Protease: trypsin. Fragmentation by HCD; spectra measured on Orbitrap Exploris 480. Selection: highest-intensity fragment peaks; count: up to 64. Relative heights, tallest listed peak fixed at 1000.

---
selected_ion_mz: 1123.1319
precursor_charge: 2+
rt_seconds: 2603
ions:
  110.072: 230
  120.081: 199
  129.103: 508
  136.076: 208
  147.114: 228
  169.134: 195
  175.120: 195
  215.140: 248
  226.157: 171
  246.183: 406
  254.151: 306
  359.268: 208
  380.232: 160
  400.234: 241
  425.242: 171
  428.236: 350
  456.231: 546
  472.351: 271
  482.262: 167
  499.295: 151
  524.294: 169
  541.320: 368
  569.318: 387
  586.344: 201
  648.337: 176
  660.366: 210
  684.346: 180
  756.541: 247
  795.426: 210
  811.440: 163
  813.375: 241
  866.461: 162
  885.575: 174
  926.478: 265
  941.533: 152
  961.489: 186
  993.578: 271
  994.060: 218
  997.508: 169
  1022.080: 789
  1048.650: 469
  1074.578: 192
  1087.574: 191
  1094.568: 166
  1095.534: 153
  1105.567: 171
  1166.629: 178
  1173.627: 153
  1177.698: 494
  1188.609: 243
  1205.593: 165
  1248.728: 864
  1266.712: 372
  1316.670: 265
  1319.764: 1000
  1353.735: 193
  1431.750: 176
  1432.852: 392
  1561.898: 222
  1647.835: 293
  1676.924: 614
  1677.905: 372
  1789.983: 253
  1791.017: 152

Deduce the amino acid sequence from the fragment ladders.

The neutral mass is 2244.249 Da for the 2+ precursor at m/z 1123.1319.

Reading from the C-terminal end, the y series starts at water plus a proton (19.018):
y1 147.114: +128.096 = K
y2 246.183: +99.069 = V
y3 359.268: +113.085 = L/I
y4 472.351: +113.083 = L/I
y 756.541: +284.190 = perhaps K + R (order unknown)
y 885.575: +129.034 = E
y 1048.650: +163.075 = Y
y 1177.698: +129.048 = E
y 1248.728: +71.030 = A
y 1319.764: +71.036 = A
y 1432.852: +113.088 = L/I
y 1561.898: +129.046 = E
y 1676.924: +115.026 = D
From the end of the y ladder to the whole peptide (MH+): 568.33 = unidentified residues

Start at 1.007 (a proton) and follow the b series from the N-terminus:
b 456.231: +455.224 = unidentified residues
b 569.318: +113.087 = L/I
b 684.346: +115.028 = D
b 926.478: +242.132 = perhaps E + L/I, or K + N (order unknown)
b 997.508: +71.030 = A

What the steps support is [gap 455.224]LDELAAEYE[gap 284.190]LLVK; they leave the rest open. Any L could be I.

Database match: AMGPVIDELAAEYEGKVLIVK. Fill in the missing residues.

455.224 Da is AMGPV, whose residues add up to 455.220.
284.190 Da is GKV, whose residues add up to 284.185.
Whole peptide: calculated 2244.208 Da, measured 2244.249.

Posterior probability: 90%
Peak labels:
129.103 y1-H2O
136.076 imm(Y)
147.114 y1
246.183 y2
254.151 internal GPV
359.268 y3
425.242 internal PVID
428.236 a5
456.231 b5
472.351 y4
541.320 a6
569.318 b6
684.346 b7
756.541 y7
885.575 y8
926.478 b9
993.578 y18++
997.508 b10
1022.080 y19++
1048.650 y9
1177.698 y10
1248.728 y11
1319.764 y12
1432.852 y13
1561.898 y14
1676.924 y15